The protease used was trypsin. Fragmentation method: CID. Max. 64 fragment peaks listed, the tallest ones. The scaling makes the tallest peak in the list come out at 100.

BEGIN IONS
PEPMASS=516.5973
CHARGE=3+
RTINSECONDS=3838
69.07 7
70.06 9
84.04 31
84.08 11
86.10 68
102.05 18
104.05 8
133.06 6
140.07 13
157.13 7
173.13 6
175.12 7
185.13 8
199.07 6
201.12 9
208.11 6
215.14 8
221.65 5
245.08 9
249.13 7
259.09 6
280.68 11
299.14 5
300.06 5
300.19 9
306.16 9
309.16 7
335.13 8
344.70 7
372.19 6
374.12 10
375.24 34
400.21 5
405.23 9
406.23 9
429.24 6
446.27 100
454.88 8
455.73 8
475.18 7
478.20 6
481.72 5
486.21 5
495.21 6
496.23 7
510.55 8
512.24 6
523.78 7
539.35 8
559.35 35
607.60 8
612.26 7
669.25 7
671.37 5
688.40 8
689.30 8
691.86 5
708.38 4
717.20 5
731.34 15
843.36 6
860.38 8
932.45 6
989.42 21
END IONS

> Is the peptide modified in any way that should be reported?
No modification to report.

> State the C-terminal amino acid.
That is arginine (R).

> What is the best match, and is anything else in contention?
KQDMLDEEIASIR
ID confidence: confident
Also possible: n/a

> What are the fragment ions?
84.04 imm(E-H2O) | 84.08 imm(K-NH3) | 86.10 imm(L/I) | 102.05 imm(E) | 104.05 imm(M) | 175.12 y1 | 201.12 internal SI | 245.08 internal DE | 259.09 internal EE | 344.70 y6 2+ | 372.19 b3 | 374.12 internal DEE | 375.24 y3 | 400.21 y7-H2O 2+ | 429.24 y4-NH3 | 446.27 y4 | 475.18 internal DMLD | 486.21 b4-NH3 | 495.21 b8 2+ | 559.35 y5 | 671.37 y6-NH3 | 688.40 y6 | 731.34 b6 | 843.36 b7-NH3 | 860.38 b7 | 989.42 b8

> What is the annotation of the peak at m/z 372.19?
At m/z 372.19 the ion is b3, which denotes the first 3 residues (KQD), charge 1+.